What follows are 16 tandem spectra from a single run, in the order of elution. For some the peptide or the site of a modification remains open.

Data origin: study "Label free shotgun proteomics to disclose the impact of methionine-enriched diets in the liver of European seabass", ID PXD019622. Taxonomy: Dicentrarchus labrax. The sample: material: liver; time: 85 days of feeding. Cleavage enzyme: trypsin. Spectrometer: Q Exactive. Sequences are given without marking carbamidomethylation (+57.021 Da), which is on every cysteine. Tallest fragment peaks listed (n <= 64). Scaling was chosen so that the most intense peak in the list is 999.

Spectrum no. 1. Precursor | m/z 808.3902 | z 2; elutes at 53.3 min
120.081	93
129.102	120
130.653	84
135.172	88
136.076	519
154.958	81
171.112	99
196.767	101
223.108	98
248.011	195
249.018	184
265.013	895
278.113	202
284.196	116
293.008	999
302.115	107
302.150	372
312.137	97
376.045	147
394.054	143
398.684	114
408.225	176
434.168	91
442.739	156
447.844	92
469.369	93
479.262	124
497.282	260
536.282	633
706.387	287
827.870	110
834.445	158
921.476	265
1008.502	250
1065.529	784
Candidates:
1. SSYGGVGSSGAAVGAGGFK - 90%
PTMs: none
Elemental formula: C69H106N20O25
Precursor mass error: +1.3 ppm
Explained intensity: 46%
Measured neutral mass: 1614.766 Da
Peak assignments: [(1065.529, "y13"), (536.282, "y6"), (136.076, "imm. Y"), (706.387, "y8"), (921.476, "y11"), (1008.502, "y12"), (278.113, "int. YGG"), (408.225, "y4"), (834.445, "y10"), (479.262, "y5"), (129.102, "y1-H2O"), (171.112, "int. AV"), (120.081, "imm. F"), (434.168, "b5-H2O")]

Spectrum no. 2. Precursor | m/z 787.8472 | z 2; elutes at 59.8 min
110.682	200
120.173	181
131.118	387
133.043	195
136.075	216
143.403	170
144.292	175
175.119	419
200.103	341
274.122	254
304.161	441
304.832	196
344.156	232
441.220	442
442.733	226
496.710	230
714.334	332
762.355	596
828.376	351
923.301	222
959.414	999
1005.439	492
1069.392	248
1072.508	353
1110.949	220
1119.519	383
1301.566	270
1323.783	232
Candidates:
1. LCNDLMNCLHER - 99%
PTMs: only the fixed ones
Elemental formula: C62H103N21O21S3
Precursor mass error: -0.1 ppm
Explained intensity: 45%
Measured neutral mass: 1573.680 Da
Peak assignments: [(959.414, "y7"), (441.220, "y3"), (304.161, "y2"), (175.119, "y1"), (1072.508, "y8"), (828.376, "y6"), (714.334, "y5"), (1301.566, "y10"), (274.122, "b2"), (133.043, "imm. C(cam)")]

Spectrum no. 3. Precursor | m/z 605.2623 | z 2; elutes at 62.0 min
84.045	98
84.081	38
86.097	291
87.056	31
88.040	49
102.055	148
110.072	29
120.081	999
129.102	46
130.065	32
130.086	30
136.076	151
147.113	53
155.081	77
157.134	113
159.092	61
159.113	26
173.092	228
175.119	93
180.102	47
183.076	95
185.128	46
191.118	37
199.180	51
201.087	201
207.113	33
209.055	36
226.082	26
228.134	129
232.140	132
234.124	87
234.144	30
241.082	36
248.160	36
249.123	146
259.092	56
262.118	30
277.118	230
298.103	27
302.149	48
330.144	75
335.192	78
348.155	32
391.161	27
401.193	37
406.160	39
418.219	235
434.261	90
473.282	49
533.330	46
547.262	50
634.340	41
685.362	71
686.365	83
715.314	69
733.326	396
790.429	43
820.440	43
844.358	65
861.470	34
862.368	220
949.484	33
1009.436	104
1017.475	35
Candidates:
1. EAFEEGEWGR - 99%
PTMs: none
Elemental formula: C53H72N14O19
Precursor mass error: +0.2 ppm
Explained intensity: 63%
Measured neutral mass: 1208.510 Da
Peak assignments: [(120.081, "imm. F"), (733.326, "y6"), (418.219, "y3"), (277.118, "int. FE"), (173.092, "a2"), (862.368, "y7"), (201.087, "b2"), (102.055, "a1"), (249.123, "int. FE-CO"), (232.140, "y2"), (1009.436, "y8"), (84.045, "imm. E-H2O"), (183.076, "b2-H2O"), (175.119, "y1"), (330.144, "b3-H2O"), (715.314, "y6-H2O"), (844.358, "y7-H2O"), (159.092, "imm. W"), (259.092, "int. EE"), (547.262, "y4"), (406.160, "int. FEE"), (401.193, "y3-NH3"), (241.082, "int. EE-H2O"), (348.155, "b3")]

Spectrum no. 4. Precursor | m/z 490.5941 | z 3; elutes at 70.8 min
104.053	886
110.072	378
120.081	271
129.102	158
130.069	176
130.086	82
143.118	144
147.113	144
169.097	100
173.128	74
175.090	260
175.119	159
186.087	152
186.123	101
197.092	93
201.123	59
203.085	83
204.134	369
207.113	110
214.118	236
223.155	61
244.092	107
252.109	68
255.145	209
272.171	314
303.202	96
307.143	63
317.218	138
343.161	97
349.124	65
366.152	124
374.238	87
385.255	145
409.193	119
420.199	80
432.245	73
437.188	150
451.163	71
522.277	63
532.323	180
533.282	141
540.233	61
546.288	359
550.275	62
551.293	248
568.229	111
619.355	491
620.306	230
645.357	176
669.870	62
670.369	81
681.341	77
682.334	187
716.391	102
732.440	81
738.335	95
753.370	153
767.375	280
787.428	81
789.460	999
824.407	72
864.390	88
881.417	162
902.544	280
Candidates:
1. MANNHIGISFIPR - 99%
PTMs: none
Elemental formula: C65H104N20O17S
Precursor mass error: -0.3 ppm
Explained intensity: 52%
Measured neutral mass: 1468.760 Da
Peak assignments: [(789.460, "y7"), (104.053, "imm. M"), (619.355, "y5"), (110.072, "imm. H"), (272.171, "y2"), (902.544, "y8"), (120.081, "imm. F"), (175.090, "a2"), (255.145, "y2-NH3"), (532.323, "y4"), (175.119, "y1"), (186.087, "int. AN"), (437.188, "int. ANNH"), (385.255, "y3"), (366.152, "int. NNH"), (568.229, "b5"), (738.335, "b7"), (203.085, "b2"), (670.369, "y12++ M+1"), (732.440, "y6"), (173.128, "int. IS-CO"), (252.109, "int. NH"), (669.870, "y12++"), (540.233, "a5"), (201.123, "int. IS")]
Probable second peptide in the scan: VNFGMDIGK (2+, m/z 490.75): y1 147.113, y2 204.134, b2 214.118, y3 317.218, y4 432.245, y6 620.306, y7 767.375, y8 881.417

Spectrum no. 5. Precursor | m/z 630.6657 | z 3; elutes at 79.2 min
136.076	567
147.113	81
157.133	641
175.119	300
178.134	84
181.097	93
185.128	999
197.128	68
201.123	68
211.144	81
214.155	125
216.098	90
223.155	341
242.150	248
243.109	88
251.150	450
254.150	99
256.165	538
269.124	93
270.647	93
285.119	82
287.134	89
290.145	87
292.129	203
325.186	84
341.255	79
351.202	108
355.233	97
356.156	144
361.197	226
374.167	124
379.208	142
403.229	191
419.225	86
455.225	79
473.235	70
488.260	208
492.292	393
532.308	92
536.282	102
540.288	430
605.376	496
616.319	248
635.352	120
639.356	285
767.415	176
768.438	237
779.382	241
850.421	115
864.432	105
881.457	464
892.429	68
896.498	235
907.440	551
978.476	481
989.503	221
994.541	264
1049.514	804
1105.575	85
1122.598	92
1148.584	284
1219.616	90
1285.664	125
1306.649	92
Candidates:
1. LAALSGASAVAAGAYGAHGFK - 99%
PTMs: none
Elemental formula: C85H132N24O25
Precursor mass error: -2.3 ppm
Explained intensity: 48%
Measured neutral mass: 1888.975 Da
Peak assignments: [(185.128, "b2"), (1049.514, "y11"), (157.133, "a2"), (136.076, "imm. Y"), (907.440, "y9"), (256.165, "b3"), (978.476, "y10"), (1148.584, "y12"), (242.150, "int. AVA"), (616.319, "y6"), (779.382, "y7"), (488.260, "y4"), (292.129, "int. GAY"), (850.421, "y8"), (351.202, "y3"), (1306.649, "y14"), (1219.616, "y13"), (216.098, "int. SGA"), (287.134, "int. GASA"), (147.113, "y1"), (201.123, "int. LS")]

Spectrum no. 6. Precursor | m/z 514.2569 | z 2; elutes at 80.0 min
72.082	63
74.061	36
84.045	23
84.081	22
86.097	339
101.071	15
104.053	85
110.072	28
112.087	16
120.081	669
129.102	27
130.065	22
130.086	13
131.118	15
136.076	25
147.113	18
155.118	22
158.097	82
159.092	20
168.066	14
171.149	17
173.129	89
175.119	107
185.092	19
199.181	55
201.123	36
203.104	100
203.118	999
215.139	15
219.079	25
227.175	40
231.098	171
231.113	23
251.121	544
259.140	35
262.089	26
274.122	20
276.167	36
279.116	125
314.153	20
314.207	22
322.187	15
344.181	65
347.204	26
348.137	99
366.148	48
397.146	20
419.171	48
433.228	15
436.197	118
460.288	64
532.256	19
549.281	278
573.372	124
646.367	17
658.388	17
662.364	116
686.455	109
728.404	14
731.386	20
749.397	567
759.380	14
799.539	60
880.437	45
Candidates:
1. FMSILCTR - 99%
PTMs: only the fixed ones
Elemental formula: C44H74N12O12S2
Precursor mass error: +0.2 ppm
Explained intensity: 61%
Measured neutral mass: 1026.499 Da
Peak assignments: [(120.081, "imm. F"), (749.397, "y6"), (251.121, "a2"), (86.097, "imm. L/I"), (549.281, "y4"), (279.116, "b2"), (436.197, "y3"), (662.364, "y5"), (175.119, "y1"), (348.137, "b3-H2O"), (173.129, "int. SI-CO"), (104.053, "imm. M"), (199.181, "int. IL-CO"), (366.148, "b3"), (419.171, "y3-NH3"), (880.437, "y7"), (227.175, "int. IL"), (74.061, "imm. T"), (276.167, "y2"), (201.123, "int. SI"), (259.140, "y2-NH3"), (219.079, "int. MS"), (314.207, "int. SIL"), (731.386, "y6-H2O"), (274.122, "int. LC"), (532.256, "y4-NH3"), (112.087, "imm. R-NH3")]

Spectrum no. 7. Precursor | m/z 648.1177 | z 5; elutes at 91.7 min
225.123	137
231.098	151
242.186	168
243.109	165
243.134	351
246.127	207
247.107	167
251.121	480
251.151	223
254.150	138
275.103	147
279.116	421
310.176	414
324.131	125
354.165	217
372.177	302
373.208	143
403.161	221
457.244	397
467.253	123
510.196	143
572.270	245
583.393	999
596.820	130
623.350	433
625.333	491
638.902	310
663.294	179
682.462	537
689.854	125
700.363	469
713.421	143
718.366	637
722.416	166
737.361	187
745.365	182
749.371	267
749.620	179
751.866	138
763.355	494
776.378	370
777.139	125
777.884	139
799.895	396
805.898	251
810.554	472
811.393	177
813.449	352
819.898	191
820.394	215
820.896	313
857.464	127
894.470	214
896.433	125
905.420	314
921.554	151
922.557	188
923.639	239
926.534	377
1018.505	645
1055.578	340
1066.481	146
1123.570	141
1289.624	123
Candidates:
1. GGQCLHTCSLRPTGIYGEGHELIKDFYK - 99%
PTMs: only the fixed ones
Elemental formula: C142H218N40O43S2
Precursor mass error: -0.7 ppm
Explained intensity: 34%
Measured neutral mass: 3235.552 Da
Peak assignments: [(718.366, "y12++"), (763.355, "b14++"), (625.333, "y10++"), (700.363, "y5"), (310.176, "y2"), (457.244, "y3"), (799.895, "y13++"), (926.534, "y7"), (813.449, "y6"), (1055.578, "y8"), (820.896, "b15++ M+2"), (572.270, "y4"), (820.394, "b15++ M+1"), (819.898, "b15++"), (243.109, "b3"), (596.820, "y9++"), (324.131, "int. EGH"), (689.854, "y11++")]
Probable second peptide in the scan: FMLELDGTENK (2+, m/z 648.81): b2 279.116, y6 663.294, y7 776.378, y8 905.420, y9 1018.505

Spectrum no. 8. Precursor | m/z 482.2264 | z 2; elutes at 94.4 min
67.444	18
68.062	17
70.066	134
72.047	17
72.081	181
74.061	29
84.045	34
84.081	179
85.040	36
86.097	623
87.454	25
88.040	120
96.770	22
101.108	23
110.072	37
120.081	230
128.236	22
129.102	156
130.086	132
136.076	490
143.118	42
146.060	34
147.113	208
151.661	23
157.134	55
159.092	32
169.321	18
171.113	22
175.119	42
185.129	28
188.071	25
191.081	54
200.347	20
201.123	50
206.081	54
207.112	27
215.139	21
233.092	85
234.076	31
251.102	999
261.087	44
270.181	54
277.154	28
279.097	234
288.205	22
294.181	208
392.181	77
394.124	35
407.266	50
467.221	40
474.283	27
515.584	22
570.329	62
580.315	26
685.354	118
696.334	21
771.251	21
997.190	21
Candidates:
1. DYDYLFK - 99%
PTMs: none
Elemental formula: C47H62N8O14
Precursor mass error: -0.3 ppm
Explained intensity: 73%
Measured neutral mass: 962.438 Da
Peak assignments: [(251.102, "a2"), (86.097, "imm. L/I"), (136.076, "imm. Y"), (279.097, "b2"), (120.081, "imm. F"), (147.113, "y1"), (294.181, "y2"), (84.081, "imm. K-NH3"), (129.102, "y1-H2O"), (130.086, "y1-NH3"), (88.040, "a1"), (685.354, "y5"), (392.181, "int. DYL"), (570.329, "y4"), (407.266, "y3"), (261.087, "b2-H2O"), (394.124, "b3"), (277.154, "y2-NH3"), (101.108, "imm. K")]

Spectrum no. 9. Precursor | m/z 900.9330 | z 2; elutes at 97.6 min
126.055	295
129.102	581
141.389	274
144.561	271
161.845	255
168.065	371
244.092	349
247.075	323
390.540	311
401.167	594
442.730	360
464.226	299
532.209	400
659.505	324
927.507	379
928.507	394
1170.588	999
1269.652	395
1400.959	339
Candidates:
1. ADVDMVDQSGWSLLHK - 90%
PTMs: none
Elemental formula: C78H121N21O26S
Precursor mass error: +0.1 ppm
Explained intensity: 50%
Measured neutral mass: 1799.851 Da
Peak assignments: [(1170.588, "y10"), (401.167, "b4"), (129.102, "y1-H2O"), (532.209, "b5"), (1269.652, "y11"), (928.507, "y8 M+1"), (927.507, "y8")]

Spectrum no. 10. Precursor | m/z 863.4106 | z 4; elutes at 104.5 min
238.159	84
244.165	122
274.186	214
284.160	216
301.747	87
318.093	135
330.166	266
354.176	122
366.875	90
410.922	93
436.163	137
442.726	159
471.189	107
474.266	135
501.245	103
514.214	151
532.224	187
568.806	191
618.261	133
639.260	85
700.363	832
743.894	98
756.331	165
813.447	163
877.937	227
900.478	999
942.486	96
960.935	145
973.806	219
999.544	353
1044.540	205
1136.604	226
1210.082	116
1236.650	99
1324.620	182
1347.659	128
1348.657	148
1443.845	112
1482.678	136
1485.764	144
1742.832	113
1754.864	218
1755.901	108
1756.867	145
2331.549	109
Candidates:
1. TIDSDPQGAFCFQTKPGDYSVHVSLPEAEVR - 90%
PTMs: only the fixed ones
Elemental formula: C151H228N40O51S
Precursor mass error: -1.9 ppm
Explained intensity: 63%
Measured neutral mass: 3449.613 Da
Peak assignments: [(900.478, "y8"), (700.363, "y6"), (999.544, "y9"), (330.166, "b3"), (877.937, "y16++"), (1136.604, "y10"), (973.806, "y26+++"), (1754.864, "y16"), (274.186, "y2"), (568.806, "y10++"), (532.224, "b5"), (813.447, "y7"), (514.214, "b5-H2O"), (1485.764, "y13"), (436.163, "int. CFQ"), (318.093, "int. DSD"), (474.266, "y4"), (1347.659, "y24++"), (354.176, "int. PQGA"), (1210.082, "y21++"), (501.245, "int. PQGAF")]

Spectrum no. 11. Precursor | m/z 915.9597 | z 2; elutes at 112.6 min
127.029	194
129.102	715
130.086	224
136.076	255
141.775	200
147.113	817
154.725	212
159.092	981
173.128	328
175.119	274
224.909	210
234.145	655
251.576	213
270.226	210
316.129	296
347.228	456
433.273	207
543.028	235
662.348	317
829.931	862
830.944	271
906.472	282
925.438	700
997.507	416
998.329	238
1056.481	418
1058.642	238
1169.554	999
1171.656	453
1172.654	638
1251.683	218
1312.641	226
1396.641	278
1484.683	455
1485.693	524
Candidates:
1. GDARPAEIDMIWELSK - 90%
PTMs: none
Elemental formula: C80H127N21O26S
Precursor mass error: +3.6 ppm
Explained intensity: 61%
Measured neutral mass: 1829.905 Da
Peak assignments: [(1169.554, "b11"), (159.092, "imm. W"), (829.931, "y14++"), (147.113, "y1"), (129.102, "y1-H2O"), (925.438, "b9"), (234.145, "y2"), (1485.693, "b13 M+1"), (347.228, "y3"), (1484.683, "b13"), (1056.481, "b10"), (662.348, "y5"), (316.129, "int. WE"), (906.472, "y7"), (130.086, "y1-NH3")]

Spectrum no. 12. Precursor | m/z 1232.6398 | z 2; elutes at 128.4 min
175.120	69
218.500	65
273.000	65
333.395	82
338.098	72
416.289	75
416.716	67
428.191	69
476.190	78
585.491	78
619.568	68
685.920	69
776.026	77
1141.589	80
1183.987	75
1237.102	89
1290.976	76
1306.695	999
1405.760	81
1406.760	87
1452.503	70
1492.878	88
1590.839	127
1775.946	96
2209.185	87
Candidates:
1. ALAAGFGTNANAVPYLNQNFAALR - 60%
Measured neutral mass: 2463.265 Da
Peak assignments: [(1306.695, "y11"), (1590.839, "y14"), (1775.946, "y16"), (1406.760, "y12 M+1"), (1405.760, "y12"), (175.120, "y1")]

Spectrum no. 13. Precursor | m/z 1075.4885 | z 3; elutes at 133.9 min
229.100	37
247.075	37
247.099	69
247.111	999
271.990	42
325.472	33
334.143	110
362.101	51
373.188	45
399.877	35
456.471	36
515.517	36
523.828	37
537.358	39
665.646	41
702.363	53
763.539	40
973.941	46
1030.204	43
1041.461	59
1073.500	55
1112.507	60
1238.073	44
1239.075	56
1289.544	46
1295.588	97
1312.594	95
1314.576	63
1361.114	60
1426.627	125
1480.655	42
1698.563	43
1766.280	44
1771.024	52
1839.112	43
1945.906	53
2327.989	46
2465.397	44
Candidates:
1. TLDSLMHNEAEANPGHLDSLTLDMDVASPM - 90%
PTMs: none
Elemental formula: C134H214N36O50S3
Precursor mass error: -1.1 ppm
Explained intensity: 59%
Measured neutral mass: 3223.444 Da
Peak assignments: [(247.111, "y2"), (1426.627, "b13"), (334.143, "y3"), (1312.594, "b12"), (1112.507, "b10"), (1361.114, "b25++"), (1041.461, "b9"), (1073.500, "b20++"), (362.101, "int. DMD"), (1238.073, "b23++"), (247.075, "int. DM"), (229.100, "y2-H2O")]

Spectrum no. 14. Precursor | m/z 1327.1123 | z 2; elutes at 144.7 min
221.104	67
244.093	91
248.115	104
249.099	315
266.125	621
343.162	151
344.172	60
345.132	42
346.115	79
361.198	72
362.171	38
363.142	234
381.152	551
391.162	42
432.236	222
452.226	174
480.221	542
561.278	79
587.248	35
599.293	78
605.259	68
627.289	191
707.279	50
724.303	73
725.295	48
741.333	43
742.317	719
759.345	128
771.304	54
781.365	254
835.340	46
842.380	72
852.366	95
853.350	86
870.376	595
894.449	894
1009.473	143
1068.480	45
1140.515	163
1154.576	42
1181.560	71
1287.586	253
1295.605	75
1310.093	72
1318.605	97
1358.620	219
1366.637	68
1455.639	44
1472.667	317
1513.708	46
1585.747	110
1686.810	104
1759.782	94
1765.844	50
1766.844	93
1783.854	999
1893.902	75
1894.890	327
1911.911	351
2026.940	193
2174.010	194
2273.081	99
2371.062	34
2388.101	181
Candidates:
1. HQDVFDQPTLNAFMDLGYEAWR - 99%
PTMs: none
Elemental formula: C120H169N31O36S
Precursor mass error: +1.3 ppm
Explained intensity: 94%
Measured neutral mass: 2652.210 Da
Peak assignments: [(1783.854, "y15"), (894.449, "y7"), (742.317, "b6"), (266.125, "b2"), (870.376, "b7"), (381.152, "b3"), (480.221, "b4"), (1911.911, "y16"), (1894.890, "y16-NH3"), (1472.667, "y12"), (249.099, "b2-NH3"), (781.365, "y6"), (1287.586, "y10"), (363.142, "b3-H2O"), (432.236, "y3"), (1358.620, "y11"), (2174.010, "y18"), (2026.940, "y17"), (627.289, "b5"), (2388.101, "y20"), (452.226, "a4"), (1140.515, "y9"), (343.162, "int. QDV"), (1009.473, "y8"), (1585.747, "y13"), (248.115, "b2-H2O"), (1686.810, "y14"), (2273.081, "y19"), (1318.605, "prec-NH3++"), (852.366, "b7-H2O"), (1759.782, "b15"), (1766.844, "y15-H2O M+1"), (244.093, "int. QD"), (853.350, "b7-NH3"), (561.278, "y4"), (599.293, "a5"), (1295.605, "b11"), (1893.902, "y16-H2O"), (724.303, "b6-H2O"), (842.380, "a7"), (361.198, "y2"), (1181.560, "b10"), (1366.637, "b12"), (344.172, "y2-NH3"), (1765.844, "y15-H2O"), (725.295, "b6-NH3"), (1513.708, "b13"), (1068.480, "b9"), (1455.639, "y12-NH3"), (391.162, "int. FDQ"), (362.171, "int. DVF"), (2371.062, "y20-NH3")]

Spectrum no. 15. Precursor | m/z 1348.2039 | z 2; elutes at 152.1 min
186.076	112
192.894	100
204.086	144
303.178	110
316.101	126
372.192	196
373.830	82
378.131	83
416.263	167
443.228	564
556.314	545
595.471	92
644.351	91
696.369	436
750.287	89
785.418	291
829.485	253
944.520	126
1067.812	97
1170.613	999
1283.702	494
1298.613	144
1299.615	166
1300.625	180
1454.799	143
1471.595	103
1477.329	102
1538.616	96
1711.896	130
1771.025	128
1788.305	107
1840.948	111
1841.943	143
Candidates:
1. [-17.0265]-QLFALSAAAEEQGILPEDLSNVIQR - 90%
PTMs: cyclisation to pyroglutamate on the N-terminus
Elemental formula: C119H191N31O40
Precursor mass error: +2.5 ppm
Explained intensity: 67%
Measured neutral mass: 2694.393 Da
Peak assignments: [(1170.613, "y10"), (443.228, "b4"), (556.314, "b5"), (1283.702, "y11"), (696.369, "b7-H2O"), (785.418, "b8"), (829.485, "y7"), (372.192, "b3"), (1300.625, "b13 M+1"), (416.263, "y3"), (1299.615, "b13"), (944.520, "y8"), (303.178, "y2")]

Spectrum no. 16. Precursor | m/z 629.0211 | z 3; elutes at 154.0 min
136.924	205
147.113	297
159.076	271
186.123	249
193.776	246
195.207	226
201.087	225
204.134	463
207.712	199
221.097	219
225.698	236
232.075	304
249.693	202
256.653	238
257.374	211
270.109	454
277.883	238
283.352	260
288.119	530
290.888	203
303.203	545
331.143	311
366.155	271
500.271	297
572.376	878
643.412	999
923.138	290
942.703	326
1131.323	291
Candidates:
1. GTEIVVCAVEALAGLVVGK - 90%
PTMs: only the fixed ones
Elemental formula: C83H145N21O26S
Precursor mass error: +1.3 ppm
Explained intensity: 60%
Measured neutral mass: 1884.041 Da
Peak assignments: [(643.412, "y7"), (572.376, "y6"), (303.203, "y3"), (288.119, "b3"), (204.134, "y2"), (270.109, "b3-H2O"), (331.143, "int. VCA"), (232.075, "int. CA"), (147.113, "y1"), (500.271, "b5"), (159.076, "b2"), (186.123, "y2-H2O"), (201.087, "int. EA")]